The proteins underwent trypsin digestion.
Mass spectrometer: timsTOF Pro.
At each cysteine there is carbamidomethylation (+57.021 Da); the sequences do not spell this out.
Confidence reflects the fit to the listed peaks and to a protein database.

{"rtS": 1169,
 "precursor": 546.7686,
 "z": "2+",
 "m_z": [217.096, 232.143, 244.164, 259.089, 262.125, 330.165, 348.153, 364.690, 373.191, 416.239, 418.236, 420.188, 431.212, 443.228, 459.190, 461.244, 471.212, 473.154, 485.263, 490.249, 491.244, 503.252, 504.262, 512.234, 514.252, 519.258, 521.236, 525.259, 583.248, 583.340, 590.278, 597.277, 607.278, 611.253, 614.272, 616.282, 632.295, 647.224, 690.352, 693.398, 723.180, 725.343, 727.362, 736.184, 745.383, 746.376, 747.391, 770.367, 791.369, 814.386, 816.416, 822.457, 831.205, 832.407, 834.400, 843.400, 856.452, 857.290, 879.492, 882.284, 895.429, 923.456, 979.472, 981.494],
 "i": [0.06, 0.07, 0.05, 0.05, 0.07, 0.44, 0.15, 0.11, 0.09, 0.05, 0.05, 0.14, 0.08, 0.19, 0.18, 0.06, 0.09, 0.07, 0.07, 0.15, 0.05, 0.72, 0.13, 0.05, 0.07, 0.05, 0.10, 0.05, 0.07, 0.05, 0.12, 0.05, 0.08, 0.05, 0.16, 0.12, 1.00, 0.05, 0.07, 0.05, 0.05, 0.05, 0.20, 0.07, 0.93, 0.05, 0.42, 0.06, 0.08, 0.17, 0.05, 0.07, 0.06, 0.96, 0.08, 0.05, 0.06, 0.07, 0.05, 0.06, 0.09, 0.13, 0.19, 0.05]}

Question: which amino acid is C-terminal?
Arginine, i.e. R.

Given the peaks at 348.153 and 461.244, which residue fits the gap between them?
The peaks are 113.091 apart, matching leucine or isoleucine (L/I) with residue mass 113.084.

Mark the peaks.
232.143 y2 +GR
503.252 y5 +EAA
632.295 y6 +E
745.383 y7 +L
373.191 y7^2
832.407 y8 +S
979.472 y9 +F
490.249 y9^2
348.153 b3 +[Acetyl]-AFS
461.244 b4 +L
590.278 b5 +E
727.362 y7-H2O
814.386 y8-H2O
443.228 b4-H2O
843.400 b8-H2O
259.089 internal-EE
330.165 internal-SLE

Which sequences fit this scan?
[Acetyl]-AFSLEEAAGR
Confidence: almost certain, 99%

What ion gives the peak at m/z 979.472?
m/z 979.472 corresponds to y9, i.e. the last 9 residues (FSLEEAAGR), charge 1+.

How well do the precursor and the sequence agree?
The calculated m/z is 546.7696, so the error is -1.9 ppm.